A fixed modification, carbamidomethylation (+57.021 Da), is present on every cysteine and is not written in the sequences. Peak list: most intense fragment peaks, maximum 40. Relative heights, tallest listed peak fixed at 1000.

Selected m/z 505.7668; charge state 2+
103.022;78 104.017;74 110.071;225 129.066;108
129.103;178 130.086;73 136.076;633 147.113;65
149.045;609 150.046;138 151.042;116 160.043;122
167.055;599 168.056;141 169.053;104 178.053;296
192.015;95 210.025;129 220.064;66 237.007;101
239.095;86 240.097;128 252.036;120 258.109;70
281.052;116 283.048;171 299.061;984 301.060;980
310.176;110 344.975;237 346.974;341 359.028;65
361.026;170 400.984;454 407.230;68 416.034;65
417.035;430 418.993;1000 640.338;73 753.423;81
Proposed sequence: EQIADHLGK, probability 90%
Formula: C43H71N13O15; Theoretical neutral mass: 1009.5193 Da; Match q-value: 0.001
Labelled peaks:
103.022;78[?] 104.017;74[?] 110.071;225[imm(H)] 129.066;108[?]
129.103;178[y(1)-H2O] 130.086;73[y(1)-NH3] 136.076;633[?] 147.113;65[y(1)]
149.045;609[?] 150.046;138[?] 151.042;116[?] 160.043;122[?]
167.055;599[?] 168.056;141[?] 169.053;104[?] 178.053;296[?]
192.015;95[?] 210.025;129[?] 220.064;66[?] 237.007;101[?]
239.095;86[?] 240.097;128[b(2)-H2O] 252.036;120[?] 258.109;70[b(2)]
281.052;116[?] 283.048;171[?] 299.061;984[?] 301.060;980[?]
310.176;110[?] 344.975;237[?] 346.974;341[?] 359.028;65[?]
361.026;170[?] 400.984;454[?] 407.230;68[?] 416.034;65[?]
417.035;430[?] 418.993;1000[?] 640.338;73[y(6)] 753.423;81[y(7)]

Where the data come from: For digestion, trypsin was used. Data were collected on Orbitrap Fusion. Fragment peaks have been charge-reduced to 1+ wherever their charge could be determined.